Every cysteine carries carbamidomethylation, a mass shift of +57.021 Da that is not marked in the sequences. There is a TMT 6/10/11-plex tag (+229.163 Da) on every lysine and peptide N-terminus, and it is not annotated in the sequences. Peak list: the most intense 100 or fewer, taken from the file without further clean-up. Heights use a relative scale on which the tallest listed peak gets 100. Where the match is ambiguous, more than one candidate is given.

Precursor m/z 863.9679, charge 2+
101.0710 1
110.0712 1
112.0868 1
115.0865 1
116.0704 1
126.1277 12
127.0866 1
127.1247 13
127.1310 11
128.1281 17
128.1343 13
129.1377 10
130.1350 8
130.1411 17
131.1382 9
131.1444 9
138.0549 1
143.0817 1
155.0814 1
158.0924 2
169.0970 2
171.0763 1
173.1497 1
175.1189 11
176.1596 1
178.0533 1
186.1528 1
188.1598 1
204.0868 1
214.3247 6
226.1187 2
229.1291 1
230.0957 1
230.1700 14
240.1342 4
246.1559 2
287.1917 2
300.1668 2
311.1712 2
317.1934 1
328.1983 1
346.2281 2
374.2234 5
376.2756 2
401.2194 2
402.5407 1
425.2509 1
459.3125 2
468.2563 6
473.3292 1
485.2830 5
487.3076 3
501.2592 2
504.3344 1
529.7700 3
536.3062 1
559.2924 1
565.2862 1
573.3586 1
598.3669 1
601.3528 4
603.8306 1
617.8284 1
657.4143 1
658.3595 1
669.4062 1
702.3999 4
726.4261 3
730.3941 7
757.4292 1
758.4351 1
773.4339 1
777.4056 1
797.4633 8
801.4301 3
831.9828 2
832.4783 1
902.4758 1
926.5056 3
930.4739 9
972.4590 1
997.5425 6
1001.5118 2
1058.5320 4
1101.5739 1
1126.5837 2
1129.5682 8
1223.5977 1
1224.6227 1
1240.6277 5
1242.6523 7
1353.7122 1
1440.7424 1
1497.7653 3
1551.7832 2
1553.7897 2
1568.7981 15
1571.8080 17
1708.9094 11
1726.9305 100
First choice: GSLNEAEAGALPAAAR [firm, 99%]
PTMs: only the fixed ones; Calculated monoisotopic mass: 1725.9213 Da; Error: -0.0 ppm; Bonds covered: 14 of 15; Species: Homo sapiens; Precursor neutral mass: 1725.921 Da
Fragment assignments:
112.0868: imm(R-NH3)
126.1277: reporter
127.1247: reporter
127.1310: reporter
128.1281: reporter
128.1343: reporter
129.1377: reporter
130.1350: reporter
130.1411: reporter
131.1382: reporter
131.1444: reporter
158.0924: y1-NH3
175.1189: y1
229.1291: y2-NH3
230.1700: cleaved tag
240.1342: PAA internal
246.1559: y2
287.1917: b1
300.1668: y3-NH3
311.1712: PAAA internal
317.1934: y3
346.2281: a2
374.2234: b2
459.3125: a3
468.2563: y5-NH3
485.2830: y5
487.3076: b3
573.3586: a4
598.3669: y6
601.3528: b4
669.4062: y7
702.3999: a5
726.4261: y8
730.3941: b5
773.4339: a6
797.4633: y9
801.4301: b6
902.4758: a7
926.5056: y10
930.4739: b7
997.5425: y11
1001.5118: b8
1058.5320: b9
1101.5739: a10
1126.5837: y12
1129.5682: b10
1223.5977: y13-NH3
1240.6277: y13
1242.6523: b11
1353.7122: y14
1440.7424: y15
1726.9305: prec

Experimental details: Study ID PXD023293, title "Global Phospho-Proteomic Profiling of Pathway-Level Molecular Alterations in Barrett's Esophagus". The origin of the sample is Homo sapiens. The sample: material: esophageal biopsy; multiplexed: Barrett's esophagus, paired adjacent normal and non-Barrett's control biopsies. Proteins were digested with trypsin. The mass spectrometer used for acquisition was Q Exactive HF-X. Peaks come from MaxQuant's processed lists, in which most multiply charged fragments are given as 1+.